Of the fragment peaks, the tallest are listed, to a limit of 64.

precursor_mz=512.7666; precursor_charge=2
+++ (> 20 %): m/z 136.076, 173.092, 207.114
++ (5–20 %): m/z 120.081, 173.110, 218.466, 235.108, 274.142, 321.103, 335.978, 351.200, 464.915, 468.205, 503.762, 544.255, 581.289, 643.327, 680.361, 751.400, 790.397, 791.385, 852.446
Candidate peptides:
- GC(+57.02)HLLVATPG: 0.99
Formula: C44H73N13O13S | Cleavages seen: 5 of 9 | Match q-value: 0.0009 | Peptide ends: one end was not made by the enzyme | Order not fixed by the main ion series: G1-L4, P9-G10
Peak labels: 173.092: y2, 274.142: y3, 468.205: b4, 581.289: b5, 680.361: b6, 751.400: b7, 852.446: b8, 503.762: precursor-H2O^2

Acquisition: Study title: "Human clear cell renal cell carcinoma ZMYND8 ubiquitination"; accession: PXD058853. Organism of origin: Homo sapiens. Recorded for this sample: strain: HEK293T; material: cell lysate immunoprecipitate; genotype: overexpression of tagged ZMYND8, ubiquitin and SPOP. Proteolysis: trypsin. The instrument was LTQ Orbitrap Elite. Note that fragments of known charge are reported as if singly charged.